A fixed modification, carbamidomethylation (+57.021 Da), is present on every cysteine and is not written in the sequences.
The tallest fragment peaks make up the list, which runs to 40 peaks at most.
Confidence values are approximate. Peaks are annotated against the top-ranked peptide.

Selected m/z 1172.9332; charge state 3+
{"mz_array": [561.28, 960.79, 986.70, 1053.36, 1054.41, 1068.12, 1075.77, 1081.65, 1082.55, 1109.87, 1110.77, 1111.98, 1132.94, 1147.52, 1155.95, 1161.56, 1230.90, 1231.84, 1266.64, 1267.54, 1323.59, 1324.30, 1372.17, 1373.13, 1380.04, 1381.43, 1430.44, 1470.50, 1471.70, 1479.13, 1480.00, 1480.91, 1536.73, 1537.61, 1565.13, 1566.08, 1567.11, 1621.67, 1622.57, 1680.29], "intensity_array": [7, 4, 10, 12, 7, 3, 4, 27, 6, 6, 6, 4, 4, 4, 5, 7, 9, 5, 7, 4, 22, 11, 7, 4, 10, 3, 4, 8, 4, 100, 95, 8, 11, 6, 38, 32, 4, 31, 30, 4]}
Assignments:
1053.36  y(18)++
1109.87  y(19)++
1230.90  y(21)++
1323.59  y(23)++
1380.04  y(24)++
1430.44  y(25)++
1479.13  y(26)++
1536.73  y(27)++
1565.13  y(28)++
1621.67  y(29)++
1081.65  y(29)+++
561.28  b(5)+
Proposed peptide: FQLGDPTLNALEIWGAEYQESNALLLRPSDR (prob. 0.90)
Molecular formula: C157H242N42O50 | Calculated monoisotopic mass: 3515.7685 Da | Explained intensity: 48% | Backbone bonds with an ion: 10 of 30 | From protein: Phosphoribosylformylglycinamidine synthase (Pfas, Q5SUR0) | Neutral mass: 3515.778 Da

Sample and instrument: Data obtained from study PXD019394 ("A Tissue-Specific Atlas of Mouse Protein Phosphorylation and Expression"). Species sampled: Mus musculus. The sample: run type: fraction series; material: brain; extract: whole proteome, in-gel tryptic digest; fraction: 4. The proteins were cleaved with trypsin. Note that the data were acquired on LTQ Orbitrap with CID fragmentation. The fragment scans are low resolution (about ±0.5 m/z).